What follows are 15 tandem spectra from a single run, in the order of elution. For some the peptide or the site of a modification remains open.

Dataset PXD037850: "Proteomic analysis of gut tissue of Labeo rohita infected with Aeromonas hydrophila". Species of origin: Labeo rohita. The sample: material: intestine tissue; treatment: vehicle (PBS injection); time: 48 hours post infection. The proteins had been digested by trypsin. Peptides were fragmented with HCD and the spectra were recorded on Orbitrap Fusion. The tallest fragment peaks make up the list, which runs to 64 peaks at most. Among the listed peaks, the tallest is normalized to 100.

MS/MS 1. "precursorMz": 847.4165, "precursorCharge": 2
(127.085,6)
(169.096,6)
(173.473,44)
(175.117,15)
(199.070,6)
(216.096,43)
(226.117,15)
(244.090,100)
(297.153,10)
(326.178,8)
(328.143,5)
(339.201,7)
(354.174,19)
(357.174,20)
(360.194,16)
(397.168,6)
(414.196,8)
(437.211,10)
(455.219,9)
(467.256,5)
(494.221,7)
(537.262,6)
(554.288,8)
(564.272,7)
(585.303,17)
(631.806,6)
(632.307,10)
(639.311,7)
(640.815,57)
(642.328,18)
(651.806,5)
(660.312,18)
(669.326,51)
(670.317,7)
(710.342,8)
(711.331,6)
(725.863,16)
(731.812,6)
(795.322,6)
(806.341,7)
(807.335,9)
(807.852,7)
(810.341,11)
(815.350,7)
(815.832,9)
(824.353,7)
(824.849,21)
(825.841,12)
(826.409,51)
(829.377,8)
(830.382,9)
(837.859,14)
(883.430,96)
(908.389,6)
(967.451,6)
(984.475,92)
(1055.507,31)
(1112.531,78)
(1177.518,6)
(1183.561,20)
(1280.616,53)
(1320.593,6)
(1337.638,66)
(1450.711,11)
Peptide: (cam)-GEIGPAGATGPSGPQGQR
Probability correct: 35%
Runners-up: GE(cam)IGPAGATGPSGPQGQR (30%)
These differ only in where the modification sits.
Peak assignments, taking the likeliest candidate:
| m/z | ion |
|---|---|
| 169.096 | PA internal |
| 175.117 | y1 |
| 216.096 | a2 |
| 226.117 | PQ internal |
| 244.090 | b2 |
| 297.153 | PAGA internal |
| 339.201 | IGPA internal |
| 357.174 | b3 |
| 360.194 | y3 |
| 414.196 | b4 |
| 455.219 | PAGATG internal |
| 564.272 | b6-H2O |
| 585.303 | y5 |
| 631.806 | y14-H2O++ |
| 632.307 | y14-NH3++ |
| 639.311 | b7 |
| 640.815 | y14++ |
| 642.328 | y6 |
| 660.312 | y15-H2O++ |
| 669.326 | y15++ |
| 710.342 | b8 |
| 725.863 | y16++ |
| 826.409 | y8 |
| 883.430 | y9 |
| 967.451 | y10-NH3 |
| 984.475 | y10 |
| 1055.507 | y11 |
| 1112.531 | y12 |
| 1183.561 | y13 |
| 1280.616 | y14 |
| 1320.593 | y15-NH3 |
| 1337.638 | y15 |
| 1450.711 | y16 |

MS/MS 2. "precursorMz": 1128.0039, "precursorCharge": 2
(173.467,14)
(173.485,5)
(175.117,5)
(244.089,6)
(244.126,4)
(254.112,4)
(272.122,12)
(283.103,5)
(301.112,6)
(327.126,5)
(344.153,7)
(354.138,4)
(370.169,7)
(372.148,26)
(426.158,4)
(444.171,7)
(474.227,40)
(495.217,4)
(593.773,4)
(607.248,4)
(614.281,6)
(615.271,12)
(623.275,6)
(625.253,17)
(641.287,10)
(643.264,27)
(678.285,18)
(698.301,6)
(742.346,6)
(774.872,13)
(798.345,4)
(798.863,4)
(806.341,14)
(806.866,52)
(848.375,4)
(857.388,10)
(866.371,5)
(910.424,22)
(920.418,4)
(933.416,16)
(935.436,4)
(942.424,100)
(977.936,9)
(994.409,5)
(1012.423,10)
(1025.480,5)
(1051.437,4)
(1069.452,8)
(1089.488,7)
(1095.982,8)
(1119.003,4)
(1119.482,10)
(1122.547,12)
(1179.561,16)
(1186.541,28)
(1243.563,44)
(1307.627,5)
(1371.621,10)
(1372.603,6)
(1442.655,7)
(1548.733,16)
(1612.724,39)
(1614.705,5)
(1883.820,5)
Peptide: GDAGAP(ox)GTP(ox)GAQGPP(ox)GLQGM(ox)P(ox)GER
Probability correct: 70%
Peak assignments:
| m/z | ion |
|---|---|
| 175.117 | y1 |
| 244.089 | b3 |
| 254.112 | P(ox)GT-H2O internal |
| 272.122 | P(ox)GT internal |
| 283.103 | b4-H2O |
| 301.112 | b4 |
| 344.153 | y3-NH3 |
| 354.138 | b5-H2O |
| 370.169 | P(ox)GAQ internal |
| 372.148 | b5 |
| 474.227 | y4 |
| 614.281 | y6-CH4SO |
| 615.271 | a8 |
| 625.253 | b8-H2O |
| 643.264 | b8 |
| 678.285 | y6 |
| 742.346 | y7-CH4SO |
| 774.872 | y16-CH4SO++ |
| 798.345 | y16-NH3++ |
| 806.341 | y7 |
| 806.866 | y16++ |
| 848.375 | y17-H2O++ |
| 857.388 | y17++ |
| 910.424 | y19-CH4SO++ |
| 933.416 | y19-H2O++ |
| 942.424 | y19++ |
| 977.936 | y20++ |
| 994.409 | b12-H2O |
| 1012.423 | b12 |
| 1051.437 | b13-H2O |
| 1069.452 | b13 |
| 1089.488 | y10 |
| 1119.482 | precursor-NH3++ |
| 1122.547 | y11-CH4SO |
| 1179.561 | y12-CH4SO |
| 1186.541 | y11 |
| 1243.563 | y12 |
| 1307.627 | y13-CH4SO |
| 1371.621 | y13 |
| 1442.655 | y14 |
| 1548.733 | y16-CH4SO |
| 1612.724 | y16 |

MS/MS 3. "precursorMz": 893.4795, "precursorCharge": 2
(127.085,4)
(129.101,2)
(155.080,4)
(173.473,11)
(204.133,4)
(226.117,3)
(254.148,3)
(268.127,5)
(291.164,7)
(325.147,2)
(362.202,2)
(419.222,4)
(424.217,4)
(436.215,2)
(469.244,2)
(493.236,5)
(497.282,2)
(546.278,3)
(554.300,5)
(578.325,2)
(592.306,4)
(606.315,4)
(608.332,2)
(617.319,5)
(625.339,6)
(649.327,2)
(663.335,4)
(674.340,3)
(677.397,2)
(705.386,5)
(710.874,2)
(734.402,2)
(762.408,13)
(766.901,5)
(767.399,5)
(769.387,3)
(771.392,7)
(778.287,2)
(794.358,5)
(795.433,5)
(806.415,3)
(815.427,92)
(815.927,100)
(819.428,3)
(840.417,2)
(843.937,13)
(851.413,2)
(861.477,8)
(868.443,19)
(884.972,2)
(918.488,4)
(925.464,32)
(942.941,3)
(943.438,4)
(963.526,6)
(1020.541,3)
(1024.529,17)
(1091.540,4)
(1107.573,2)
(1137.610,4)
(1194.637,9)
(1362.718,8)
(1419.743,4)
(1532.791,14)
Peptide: VGPP(ox)GPAGIVGPPGPTGASGK
Probability correct: 90%
Modified residues: oxidation on P4 | Molecular formula: C79H128N22O25 | Order not shown by the fragments: P6-A7, P15-T16, G20-K21
Peak assignments:
| m/z | ion |
|---|---|
| 127.085 | GP-CO internal |
| 129.101 | a2 |
| 155.080 | GP internal |
| 204.133 | y2 |
| 226.117 | GPA internal |
| 254.148 | b3 |
| 268.127 | GPP(ox) internal |
| 291.164 | y3 |
| 325.147 | GPP(ox)G internal |
| 362.202 | y4 |
| 419.222 | y5 |
| 424.217 | b5 |
| 436.215 | PP(ox)GPA internal |
| 493.236 | PP(ox)GPAG internal |
| 592.306 | b7 |
| 617.319 | y7 |
| 649.327 | b8 |
| 674.340 | y8 |
| 762.408 | b9 |
| 766.901 | y18++ |
| 767.399 | y18++ isotope |
| 771.392 | y9 |
| 806.415 | y19-H2O++ |
| 815.427 | y19++ |
| 815.927 | y19++ isotope |
| 843.937 | y20++ |
| 851.413 | y10-NH3 |
| 861.477 | b10 |
| 868.443 | y10 |
| 918.488 | b11 |
| 925.464 | y11 |
| 1024.529 | y12 |
| 1137.610 | y13 |
| 1194.637 | y14 |
| 1362.718 | y16 |
| 1419.743 | y17 |
| 1532.791 | y18 |

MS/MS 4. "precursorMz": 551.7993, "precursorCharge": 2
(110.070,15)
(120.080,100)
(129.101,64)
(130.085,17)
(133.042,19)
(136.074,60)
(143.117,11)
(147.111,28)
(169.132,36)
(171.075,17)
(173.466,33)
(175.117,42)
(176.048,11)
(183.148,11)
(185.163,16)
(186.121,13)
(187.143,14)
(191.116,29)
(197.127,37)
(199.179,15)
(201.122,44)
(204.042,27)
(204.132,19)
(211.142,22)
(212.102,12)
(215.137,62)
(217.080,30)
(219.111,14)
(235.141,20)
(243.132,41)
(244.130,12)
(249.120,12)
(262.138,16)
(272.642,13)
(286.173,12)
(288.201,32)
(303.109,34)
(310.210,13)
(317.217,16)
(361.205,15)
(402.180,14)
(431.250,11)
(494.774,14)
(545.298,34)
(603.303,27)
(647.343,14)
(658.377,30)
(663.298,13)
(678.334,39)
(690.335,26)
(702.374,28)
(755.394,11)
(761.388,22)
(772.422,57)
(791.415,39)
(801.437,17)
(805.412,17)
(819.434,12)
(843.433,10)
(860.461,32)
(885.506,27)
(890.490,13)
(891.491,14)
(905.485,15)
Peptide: TDLNLEQIR as its M+1 isotope
Probability correct: 99%
Modified residues: none | Molecular formula: C46H80N14O17 | Order not shown by the fragments: T1-D2, E6-Q7
Peak assignments:
| m/z | ion |
|---|---|
| 175.117 | y1 |
| 217.080 | b2 |
| 288.201 | y2 |
| 545.298 | y4 |
| 658.377 | y5 |
| 755.394 | y6-NH3 |
| 772.422 | y6 |
| 885.506 | y7 |

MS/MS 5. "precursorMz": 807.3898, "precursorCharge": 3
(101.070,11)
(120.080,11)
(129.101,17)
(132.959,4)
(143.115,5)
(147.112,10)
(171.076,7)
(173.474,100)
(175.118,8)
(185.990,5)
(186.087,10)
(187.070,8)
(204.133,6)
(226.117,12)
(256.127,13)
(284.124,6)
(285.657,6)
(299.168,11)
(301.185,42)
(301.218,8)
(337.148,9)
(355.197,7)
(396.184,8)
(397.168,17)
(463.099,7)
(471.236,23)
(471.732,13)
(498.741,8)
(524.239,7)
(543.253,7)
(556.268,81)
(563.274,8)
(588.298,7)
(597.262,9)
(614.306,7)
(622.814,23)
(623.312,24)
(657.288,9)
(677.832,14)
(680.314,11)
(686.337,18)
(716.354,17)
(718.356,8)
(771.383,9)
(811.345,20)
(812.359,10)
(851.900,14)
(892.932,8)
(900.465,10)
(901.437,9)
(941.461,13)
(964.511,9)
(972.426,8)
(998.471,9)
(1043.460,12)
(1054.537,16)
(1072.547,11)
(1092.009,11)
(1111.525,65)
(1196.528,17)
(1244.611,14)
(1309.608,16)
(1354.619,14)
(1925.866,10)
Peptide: GEQGPAGPP(ox)GFQGLP(ox)GPQGATGEPGK
Probability correct: 35%
Peak assignments:
| m/z | ion |
|---|---|
| 101.070 | Q immonium |
| 120.080 | F immonium |
| 129.101 | y1-H2O |
| 147.112 | y1 |
| 187.070 | b2 |
| 204.133 | y2 |
| 226.117 | GPA internal |
| 284.124 | GEP internal |
| 299.168 | QGL internal |
| 301.185 | y3 |
| 396.184 | P(ox)GPQ internal |
| 471.236 | y10++ |
| 524.239 | P(ox)GPQGA internal |
| 543.253 | PP(ox)GFQ internal |
| 556.268 | y12++ |
| 588.298 | y6 |
| 597.262 | b7 |
| 716.354 | y8 |
| 941.461 | y10 |
| 998.471 | y11 |
| 1111.525 | y12 |
| 1196.528 | b13 |
| 1309.608 | b14 |

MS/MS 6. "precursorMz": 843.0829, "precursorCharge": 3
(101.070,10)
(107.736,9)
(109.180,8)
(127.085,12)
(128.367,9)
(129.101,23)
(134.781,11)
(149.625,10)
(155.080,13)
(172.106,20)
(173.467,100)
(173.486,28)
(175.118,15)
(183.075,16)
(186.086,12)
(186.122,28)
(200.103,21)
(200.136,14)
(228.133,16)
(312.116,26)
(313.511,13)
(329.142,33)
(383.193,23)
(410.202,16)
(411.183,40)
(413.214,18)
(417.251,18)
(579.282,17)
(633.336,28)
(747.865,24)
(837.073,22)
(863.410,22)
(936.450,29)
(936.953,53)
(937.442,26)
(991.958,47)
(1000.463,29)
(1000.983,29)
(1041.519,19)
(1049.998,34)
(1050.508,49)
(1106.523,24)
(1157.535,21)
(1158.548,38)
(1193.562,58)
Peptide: QAEVVQFTETTVSGSSEITDNRK as its M+1 isotope
Probability correct: 90%
Modified residues: none | Molecular formula: C105H172N30O42 | Order not shown by the fragments: Q1-A2, F7-E9, T10-V12, G14-I18, T19-D20, N21-K23
Peak assignments:
| m/z | ion |
|---|---|
| 101.070 | a1 |
| 129.101 | y1-H2O |
| 172.106 | a2 |
| 183.075 | b2-NH3 |
| 200.103 | b2 |
| 200.136 | VQ-CO internal |
| 228.133 | VQ internal |
| 312.116 | b3-NH3 |
| 329.142 | b3 |
| 410.202 | b4-H2O |
| 411.183 | b4-NH3 |
| 417.251 | y3 |
| 633.336 | y5 |
| 747.865 | y14++ |
| 837.073 | precursor-NH3+++ |
| 936.450 | y17++ |
| 936.953 | y17++ isotope |
| 991.958 | y18-NH3++ |
| 1000.463 | y18++ |
| 1041.519 | y19-NH3++ |
| 1049.998 | y19++ |
| 1050.508 | y19++ isotope |
| 1106.523 | y10 |
| 1193.562 | y11 |

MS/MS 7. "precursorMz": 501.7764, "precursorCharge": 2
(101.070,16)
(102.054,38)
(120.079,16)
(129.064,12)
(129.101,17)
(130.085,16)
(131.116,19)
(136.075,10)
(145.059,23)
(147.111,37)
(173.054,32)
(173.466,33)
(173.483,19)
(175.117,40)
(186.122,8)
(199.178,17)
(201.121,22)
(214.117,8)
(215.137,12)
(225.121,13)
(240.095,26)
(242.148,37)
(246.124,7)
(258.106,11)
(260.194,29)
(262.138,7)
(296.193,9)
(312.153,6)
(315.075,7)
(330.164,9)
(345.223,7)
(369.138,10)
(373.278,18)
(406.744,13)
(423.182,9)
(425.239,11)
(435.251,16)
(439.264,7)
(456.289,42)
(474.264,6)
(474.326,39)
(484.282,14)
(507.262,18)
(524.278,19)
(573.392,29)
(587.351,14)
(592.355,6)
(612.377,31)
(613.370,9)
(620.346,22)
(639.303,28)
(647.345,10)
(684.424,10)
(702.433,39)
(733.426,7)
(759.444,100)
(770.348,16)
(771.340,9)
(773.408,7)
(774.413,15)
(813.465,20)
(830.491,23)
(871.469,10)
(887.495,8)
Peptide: (carb)-EQEVTLLK
Probability correct: 90%
Modified residues: carbamylation on the N-terminus | Molecular formula: C43H75N11O16 | Order not shown by the fragments: none
Peak assignments:
| m/z | ion |
|---|---|
| 101.070 | Q immonium |
| 102.054 | E immonium |
| 129.101 | y1-H2O |
| 130.085 | y1-NH3 |
| 145.059 | a1 |
| 147.111 | y1 |
| 173.054 | b1 |
| 260.194 | y2 |
| 312.153 | EVT-H2O internal |
| 330.164 | EVT internal |
| 373.278 | y3 |
| 406.744 | y7-H2O++ |
| 474.326 | y4 |
| 573.392 | y5 |
| 684.424 | y6-H2O |
| 702.433 | y6 |
| 813.465 | y7-NH3 |
| 830.491 | y7 |

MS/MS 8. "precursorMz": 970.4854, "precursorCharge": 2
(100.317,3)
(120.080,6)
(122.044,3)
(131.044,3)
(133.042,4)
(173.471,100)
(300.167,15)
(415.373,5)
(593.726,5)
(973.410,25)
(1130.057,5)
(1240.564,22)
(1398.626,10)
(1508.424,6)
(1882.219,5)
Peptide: WLLQGTPAVPQEEEEGR as its M+1 isotope
Probability correct: 90%
Modified residues: none | Molecular formula: C85H131N23O29 | Order not shown by the fragments: W1-L2, L3-Q4, G5-T6, P7-V9, P10-R17
Peak assignments:
| m/z | ion |
|---|---|
| 300.167 | b2 |
| 973.410 | y8 |
| 1240.564 | y11 |
| 1398.626 | y13 |

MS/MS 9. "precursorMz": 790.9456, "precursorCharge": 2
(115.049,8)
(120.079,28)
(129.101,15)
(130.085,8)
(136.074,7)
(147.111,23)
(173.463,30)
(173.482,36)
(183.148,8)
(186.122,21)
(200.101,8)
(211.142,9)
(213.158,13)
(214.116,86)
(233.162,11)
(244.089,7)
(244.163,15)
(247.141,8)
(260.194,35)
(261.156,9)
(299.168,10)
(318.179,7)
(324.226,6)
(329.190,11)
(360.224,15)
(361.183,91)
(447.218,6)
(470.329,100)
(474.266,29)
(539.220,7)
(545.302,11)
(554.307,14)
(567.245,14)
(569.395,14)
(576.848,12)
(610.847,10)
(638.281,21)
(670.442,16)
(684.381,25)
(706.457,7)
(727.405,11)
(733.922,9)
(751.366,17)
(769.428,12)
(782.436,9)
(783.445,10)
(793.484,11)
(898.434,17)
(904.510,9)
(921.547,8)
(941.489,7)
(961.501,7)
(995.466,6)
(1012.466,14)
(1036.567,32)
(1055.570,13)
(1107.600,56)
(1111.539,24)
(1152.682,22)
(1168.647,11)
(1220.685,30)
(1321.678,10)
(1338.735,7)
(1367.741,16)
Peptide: (carb)-AVFLADQSHVPILK
Probability correct: 85%
Modified residues: carbamylation on the N-terminus | Molecular formula: C73H117N19O20 | Order not shown by the fragments: P11-I12
Peak assignments:
| m/z | ion |
|---|---|
| 115.049 | b1 |
| 120.079 | F immonium |
| 129.101 | y1-H2O |
| 130.085 | y1-NH3 |
| 147.111 | y1 |
| 183.148 | PI-CO internal |
| 186.122 | a2 |
| 211.142 | PI internal |
| 214.116 | b2 |
| 233.162 | FL-CO internal |
| 244.089 | DQ internal |
| 247.141 | VF internal |
| 260.194 | y2 |
| 261.156 | FL internal |
| 324.226 | PIL internal |
| 360.224 | VFL internal |
| 361.183 | b3 |
| 447.218 | FLAD internal |
| 470.329 | y4 |
| 474.266 | b4 |
| 545.302 | b5 |
| 554.307 | y10++ |
| 569.395 | y5 |
| 610.847 | y11++ |
| 684.381 | y12++ |
| 706.457 | y6 |
| 793.484 | y7 |
| 904.510 | y8-NH3 |
| 921.547 | y8 |
| 1012.466 | b9 |
| 1036.567 | y9 |
| 1107.600 | y10 |
| 1111.539 | b10 |
| 1220.685 | y11 |
| 1321.678 | b12 |
| 1367.741 | y12 |

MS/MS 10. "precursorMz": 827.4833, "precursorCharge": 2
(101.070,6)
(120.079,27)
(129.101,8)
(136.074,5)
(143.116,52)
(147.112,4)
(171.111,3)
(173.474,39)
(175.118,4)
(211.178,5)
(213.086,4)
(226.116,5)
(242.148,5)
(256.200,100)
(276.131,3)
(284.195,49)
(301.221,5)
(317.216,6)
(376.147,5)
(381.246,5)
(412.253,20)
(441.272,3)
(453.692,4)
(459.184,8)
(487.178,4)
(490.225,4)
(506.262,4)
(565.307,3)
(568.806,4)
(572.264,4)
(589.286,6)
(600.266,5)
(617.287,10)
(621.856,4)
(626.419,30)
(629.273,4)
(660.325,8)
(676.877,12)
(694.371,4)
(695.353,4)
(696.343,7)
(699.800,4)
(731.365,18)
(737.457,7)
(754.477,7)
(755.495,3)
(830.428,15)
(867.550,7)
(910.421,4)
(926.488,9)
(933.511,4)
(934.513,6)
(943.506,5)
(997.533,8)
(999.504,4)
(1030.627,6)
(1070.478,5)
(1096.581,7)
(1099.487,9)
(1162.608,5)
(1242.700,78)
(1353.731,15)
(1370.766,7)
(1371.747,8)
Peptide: (cam)-LLQPDYLQPLVAVK
Probability correct: 85%
Modified residues: carbamidomethylation on the N-terminus | Molecular formula: C78H128N18O21 | Order not shown by the fragments: P4-D5, Y6-L7, P9-V11, A12-V13
Peak assignments:
| m/z | ion |
|---|---|
| 101.070 | Q immonium |
| 129.101 | y1-H2O |
| 136.074 | Y immonium |
| 143.116 | a1 |
| 147.112 | y1 |
| 171.111 | b1 |
| 213.086 | PD internal |
| 226.116 | QP internal |
| 242.148 | LQ internal |
| 256.200 | a2 |
| 284.195 | b2 |
| 317.216 | y3 |
| 376.147 | PDY internal |
| 381.246 | PLVA internal |
| 412.253 | b3 |
| 617.287 | PDYLQ internal |
| 621.856 | y11++ |
| 626.419 | y6 |
| 676.877 | y12-H2O++ |
| 737.457 | y7-NH3 |
| 754.477 | y7 |
| 1030.627 | y9 |
| 1242.700 | y11 |
| 1353.731 | y12-NH3 |
| 1370.766 | y12 |

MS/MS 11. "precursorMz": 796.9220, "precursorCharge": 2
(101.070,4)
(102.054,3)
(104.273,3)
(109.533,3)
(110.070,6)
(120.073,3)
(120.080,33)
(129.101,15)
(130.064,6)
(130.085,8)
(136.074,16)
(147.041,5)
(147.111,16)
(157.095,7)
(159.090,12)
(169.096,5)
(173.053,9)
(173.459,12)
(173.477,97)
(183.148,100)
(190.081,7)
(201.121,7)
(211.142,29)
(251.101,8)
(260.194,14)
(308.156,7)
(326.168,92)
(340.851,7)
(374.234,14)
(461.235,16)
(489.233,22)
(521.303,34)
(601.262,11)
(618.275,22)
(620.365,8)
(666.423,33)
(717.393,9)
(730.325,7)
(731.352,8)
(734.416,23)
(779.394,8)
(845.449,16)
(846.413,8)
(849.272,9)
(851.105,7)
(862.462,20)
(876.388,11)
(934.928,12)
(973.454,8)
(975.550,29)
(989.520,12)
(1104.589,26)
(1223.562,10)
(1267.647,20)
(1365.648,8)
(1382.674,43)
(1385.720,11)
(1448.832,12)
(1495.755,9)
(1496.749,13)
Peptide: PLDYELQNVFNLK
Probability correct: 99%
Modified residues: none | Molecular formula: C74H113N17O22 | Order not shown by the fragments: none
Peak assignments:
| m/z | ion |
|---|---|
| 101.070 | Q immonium |
| 102.054 | E immonium |
| 120.080 | F immonium |
| 129.101 | y1-H2O |
| 130.085 | y1-NH3 |
| 136.074 | Y immonium |
| 147.111 | y1 |
| 183.148 | a2 |
| 211.142 | b2 |
| 260.194 | y2 |
| 308.156 | b3-H2O |
| 326.168 | b3 |
| 374.234 | y3 |
| 461.235 | a4 |
| 489.233 | b4 |
| 521.303 | y4 |
| 618.275 | b5 |
| 620.365 | y5 |
| 717.393 | y6-NH3 |
| 731.352 | b6 |
| 734.416 | y6 |
| 845.449 | y7-NH3 |
| 862.462 | y7 |
| 973.454 | b8 |
| 975.550 | y8 |
| 1104.589 | y9 |
| 1267.647 | y10 |
| 1365.648 | y11-NH3 |
| 1382.674 | y11 |
| 1495.755 | y12 |
| 1496.749 | y12 isotope |

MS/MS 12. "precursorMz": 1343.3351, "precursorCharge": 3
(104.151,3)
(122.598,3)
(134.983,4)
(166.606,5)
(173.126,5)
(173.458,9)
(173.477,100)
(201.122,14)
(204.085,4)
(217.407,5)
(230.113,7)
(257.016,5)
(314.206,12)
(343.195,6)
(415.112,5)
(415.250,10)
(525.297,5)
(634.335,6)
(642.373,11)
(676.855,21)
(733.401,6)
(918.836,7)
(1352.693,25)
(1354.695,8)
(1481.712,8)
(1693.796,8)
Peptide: SLITQVC(cam)TSVDDQLNSLASGEEVVEPASNLHVTEVASK as its M+1 isotope
Probability correct: 60%
Peak assignments:
| m/z | ion |
|---|---|
| 173.126 | a2 |
| 201.122 | b2 |
| 230.113 | TQ internal |
| 314.206 | b3 |
| 343.195 | ITQ internal |
| 415.250 | b4 |
| 525.297 | b5-H2O |
| 634.335 | y6 |
| 642.373 | b6 |
| 676.855 | y13++ |
| 733.401 | y7 |
| 1352.693 | y13 |
| 1354.695 | y26++ |

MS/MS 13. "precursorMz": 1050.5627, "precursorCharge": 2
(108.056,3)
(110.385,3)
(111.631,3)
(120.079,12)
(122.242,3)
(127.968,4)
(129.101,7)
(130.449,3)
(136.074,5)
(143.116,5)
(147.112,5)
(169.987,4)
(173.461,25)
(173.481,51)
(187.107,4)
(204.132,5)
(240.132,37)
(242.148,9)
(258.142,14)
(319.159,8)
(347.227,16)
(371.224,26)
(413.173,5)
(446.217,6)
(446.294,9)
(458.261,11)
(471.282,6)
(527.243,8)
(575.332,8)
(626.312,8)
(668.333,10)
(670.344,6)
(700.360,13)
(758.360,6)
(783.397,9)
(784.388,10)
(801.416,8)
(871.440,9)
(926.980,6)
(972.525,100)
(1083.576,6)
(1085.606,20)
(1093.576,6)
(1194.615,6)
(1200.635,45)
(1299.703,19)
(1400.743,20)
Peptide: (carb)-TILSNQTVDIPSNVEVSLK
Probability correct: 90%
Modified residues: carbamylation on the N-terminus | Molecular formula: C90H154N24O33 | Order not shown by the fragments: T1-I2, N5-Q6, P11-V14, S17-L18
Peak assignments:
| m/z | ion |
|---|---|
| 129.101 | y1-H2O |
| 147.112 | y1 |
| 187.107 | VS internal |
| 240.132 | b2-H2O |
| 258.142 | b2 |
| 347.227 | y3 |
| 371.224 | b3 |
| 446.294 | y4 |
| 458.261 | b4 |
| 527.243 | PSNVE internal |
| 575.332 | y5 |
| 626.312 | PSNVEV internal |
| 700.360 | b6 |
| 783.397 | b7-H2O |
| 784.388 | b7-NH3 |
| 801.416 | b7 |
| 972.525 | y9 |
| 1085.606 | y10 |
| 1200.635 | y11 |
| 1299.703 | y12 |
| 1400.743 | y13 |

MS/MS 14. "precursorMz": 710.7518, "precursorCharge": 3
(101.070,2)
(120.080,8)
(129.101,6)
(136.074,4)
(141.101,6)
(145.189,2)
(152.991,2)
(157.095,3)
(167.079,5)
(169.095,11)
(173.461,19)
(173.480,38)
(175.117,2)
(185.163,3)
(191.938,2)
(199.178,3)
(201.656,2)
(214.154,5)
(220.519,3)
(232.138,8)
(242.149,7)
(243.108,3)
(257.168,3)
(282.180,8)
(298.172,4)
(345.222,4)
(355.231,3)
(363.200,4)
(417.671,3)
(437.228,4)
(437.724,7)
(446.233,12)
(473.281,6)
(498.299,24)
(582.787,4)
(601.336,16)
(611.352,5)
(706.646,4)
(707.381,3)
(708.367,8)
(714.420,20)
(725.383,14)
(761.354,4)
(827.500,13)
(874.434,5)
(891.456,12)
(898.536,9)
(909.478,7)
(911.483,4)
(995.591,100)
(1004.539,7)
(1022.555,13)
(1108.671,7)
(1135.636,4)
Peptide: QIIQQNP(ox)ALLPALLQQLGR
Probability correct: 75%
Peak assignments:
| m/z | ion |
|---|---|
| 101.070 | a1 |
| 141.101 | PA-CO internal |
| 169.095 | PA internal |
| 175.117 | y1 |
| 214.154 | a2 |
| 232.138 | y2 |
| 242.149 | b2 |
| 243.108 | QN internal |
| 282.180 | LPA internal |
| 298.172 | P(ox)AL internal |
| 345.222 | y3 |
| 355.231 | b3 |
| 473.281 | y4 |
| 498.299 | y9++ |
| 601.336 | y5 |
| 611.352 | b5 |
| 707.381 | b6-H2O |
| 708.367 | b6-NH3 |
| 714.420 | y6 |
| 725.383 | b6 |
| 827.500 | y7 |
| 891.456 | b8-H2O |
| 898.536 | y8 |
| 909.478 | b8 |
| 995.591 | y9 |
| 1004.539 | b9-H2O |
| 1022.555 | b9 |
| 1108.671 | y10 |
| 1135.636 | b10 |

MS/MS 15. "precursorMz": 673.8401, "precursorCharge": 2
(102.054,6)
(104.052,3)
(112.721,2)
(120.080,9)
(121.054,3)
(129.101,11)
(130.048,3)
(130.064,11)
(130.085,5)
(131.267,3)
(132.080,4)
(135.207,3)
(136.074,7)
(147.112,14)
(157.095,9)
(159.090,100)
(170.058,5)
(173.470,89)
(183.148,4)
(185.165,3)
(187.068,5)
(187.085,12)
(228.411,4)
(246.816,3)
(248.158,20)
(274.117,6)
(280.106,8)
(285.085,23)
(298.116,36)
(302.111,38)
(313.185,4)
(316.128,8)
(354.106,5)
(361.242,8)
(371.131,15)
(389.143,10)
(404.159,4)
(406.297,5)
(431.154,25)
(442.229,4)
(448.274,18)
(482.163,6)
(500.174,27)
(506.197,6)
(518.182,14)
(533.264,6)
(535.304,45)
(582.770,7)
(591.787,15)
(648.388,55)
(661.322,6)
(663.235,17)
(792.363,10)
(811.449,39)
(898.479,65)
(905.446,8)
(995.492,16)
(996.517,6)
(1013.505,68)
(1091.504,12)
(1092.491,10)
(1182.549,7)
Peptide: (carb)-LVGELMQETGAR
Probability correct: 40%
Peak assignments:
| m/z | ion |
|---|---|
| 102.054 | E immonium |
| 104.052 | M immonium |
| 129.101 | a1 |
| 157.095 | b1 |
| 313.185 | b3 |
| 442.229 | b4 |
| 533.264 | y5 |
| 661.322 | y6 |
| 792.363 | y7 |
| 905.446 | y8 |
| 1091.504 | y10 |